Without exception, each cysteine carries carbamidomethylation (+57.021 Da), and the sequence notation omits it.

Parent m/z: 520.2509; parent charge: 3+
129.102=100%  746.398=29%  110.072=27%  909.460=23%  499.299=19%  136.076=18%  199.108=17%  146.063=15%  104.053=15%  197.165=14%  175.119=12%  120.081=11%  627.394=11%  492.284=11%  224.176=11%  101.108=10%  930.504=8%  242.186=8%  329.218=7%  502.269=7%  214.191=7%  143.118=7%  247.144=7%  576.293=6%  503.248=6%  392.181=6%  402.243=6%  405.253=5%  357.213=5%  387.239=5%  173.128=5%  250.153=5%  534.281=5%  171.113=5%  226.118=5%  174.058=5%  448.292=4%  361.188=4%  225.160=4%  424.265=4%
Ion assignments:
175.119,y1
402.243,y3
499.299,y4
250.153,y4^2
627.394,y5
930.504,y8
534.281,y9^2
174.058,b1
146.063,a1
101.108,immonium K
104.053,immonium M
110.072,immonium H
120.081,immonium F
Match: [Acetyl]-MNGFHSTDKPLNR (prob. 99%)
PTMs: acetylation on the N-terminus
Molecular formula: C66H103N21O21S
Precursor error: -3.2 ppm
Bonds covered: 7 of 12
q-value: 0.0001
Protein: Glutamate decarboxylase (NCU06112, Q7S5H6)
Location: 1-13
Protein's organism: Neurospora crassa
Order not fixed by the main ion series: N2-F4, S6-D8, L11-N12

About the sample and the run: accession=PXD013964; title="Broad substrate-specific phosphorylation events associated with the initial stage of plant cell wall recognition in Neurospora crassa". Sample from Neurospora crassa. Sample details: strain: FGSC 2489; genotype: wild type; medium: Vogel's salts, pre-grown on 2% sucrose; treatment: glucomannodextrins; dose: 2 mM; time: 2 minute. Cleaved with trypsin. Instrument | Q Exactive.